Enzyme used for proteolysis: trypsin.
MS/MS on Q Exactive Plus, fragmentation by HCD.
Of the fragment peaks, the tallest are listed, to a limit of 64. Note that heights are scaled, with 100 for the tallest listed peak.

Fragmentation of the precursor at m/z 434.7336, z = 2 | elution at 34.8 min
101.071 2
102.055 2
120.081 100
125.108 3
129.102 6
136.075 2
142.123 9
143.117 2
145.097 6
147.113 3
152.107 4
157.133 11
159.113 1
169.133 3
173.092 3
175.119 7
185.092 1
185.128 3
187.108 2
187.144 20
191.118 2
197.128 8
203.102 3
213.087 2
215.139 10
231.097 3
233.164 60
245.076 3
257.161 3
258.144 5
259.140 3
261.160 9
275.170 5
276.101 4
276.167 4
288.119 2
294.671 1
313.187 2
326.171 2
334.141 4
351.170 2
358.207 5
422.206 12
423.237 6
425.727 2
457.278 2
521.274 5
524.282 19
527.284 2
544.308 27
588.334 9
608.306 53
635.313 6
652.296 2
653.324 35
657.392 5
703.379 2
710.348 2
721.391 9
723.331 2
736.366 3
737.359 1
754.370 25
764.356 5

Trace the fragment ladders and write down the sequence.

Taking the precursor at m/z 434.7336 with its charge of 2+, we get a neutral mass of 867.453 Da.

y-ion series, C-terminus onward, starting at 19.018 (water plus a proton):
y1 147.113: +128.095 = K
y2 275.170: +128.057 = Q
y3 422.206: +147.036 = M(+15.99)
y4 521.274: +99.068 = V
y5 608.306: +87.032 = S
y6 721.391: +113.085 = L/I
Interval from the last y ion to the full peptide (MH+): 147.07 = F

The peptide comes out as FLSVM[+15.9949]QK, calculated mass 867.452 Da. Note that the steps do not separate L from I.

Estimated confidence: 98%
Explained peaks: 120.081 [immonium F], 233.164 [a2], 608.306 [y5], 544.308 [y5-CH4SO], 422.206 [y3], 721.391 [y6], 261.160 [b2], 129.102 [y1-H2O], 657.392 [y6-CH4SO], 275.170 [y2], 521.274 [y4], 358.207 [y3-CH4SO], 258.144 [y2-NH3], 276.101 [internal-M[+15.9949]Q], 334.141 [internal-SVM[+15.9949]], 147.113 [y1], 257.161 [y2-H2O], 187.108 [internal-SV], 425.727 [p-H2O^2], 703.379 [y6-H2O], 457.278 [y4-CH4SO], 101.071 [immonium Q], 159.113 [internal-SV-CO]